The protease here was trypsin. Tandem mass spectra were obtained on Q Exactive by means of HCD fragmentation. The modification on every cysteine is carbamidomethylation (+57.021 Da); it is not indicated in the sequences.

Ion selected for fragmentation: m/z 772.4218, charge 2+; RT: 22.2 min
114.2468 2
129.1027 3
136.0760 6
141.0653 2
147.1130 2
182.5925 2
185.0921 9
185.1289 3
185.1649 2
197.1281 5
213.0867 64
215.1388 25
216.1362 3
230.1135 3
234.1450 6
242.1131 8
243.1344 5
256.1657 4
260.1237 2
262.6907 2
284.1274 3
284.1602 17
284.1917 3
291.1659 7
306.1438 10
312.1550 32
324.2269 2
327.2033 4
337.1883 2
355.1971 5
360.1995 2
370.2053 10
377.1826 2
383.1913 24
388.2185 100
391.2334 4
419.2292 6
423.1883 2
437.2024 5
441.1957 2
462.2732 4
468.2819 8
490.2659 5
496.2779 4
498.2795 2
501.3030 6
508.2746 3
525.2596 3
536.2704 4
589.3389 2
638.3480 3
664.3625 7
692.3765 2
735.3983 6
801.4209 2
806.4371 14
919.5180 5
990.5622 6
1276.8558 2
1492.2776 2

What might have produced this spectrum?
ELPDVAIAAYIPGSK
Match probability: 99%

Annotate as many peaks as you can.
147.11 (y1), 234.15 (y2), 291.17 (y3), 388.22 (y4), 501.30 (y5), 664.36 (y6), 735.40 (y7), 806.44 (y8), 919.52 (y9), 990.56 (y10), 243.13 (b2), 129.10 (y1-H2O), 216.14 (y2-H2O), 370.21 (y4-H2O), 437.20 (b4-H2O), 536.27 (b5-H2O), 215.14 (a2), 185.09 (int PD-CO), 185.13 (int AI), 213.09 (int PD), 242.11 (int PGS), 256.17 (int AIA), 306.14 (int AAY), 312.16 (int PDV), 327.20 (int AIAA), 355.20 (int IPGS), 383.19 (int PDVA), 419.23 (int IAAY), 496.28 (int PDVAI), 136.08 (imm Y)

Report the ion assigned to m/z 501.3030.
At m/z 501.3030 the ion is y5, which denotes the last 5 residues (IPGSK), charge 1+.

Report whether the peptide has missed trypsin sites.
Zero missed sites.

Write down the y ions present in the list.
y1, y2, y3, y4, y5, y6, y7, y8, y9 and y10.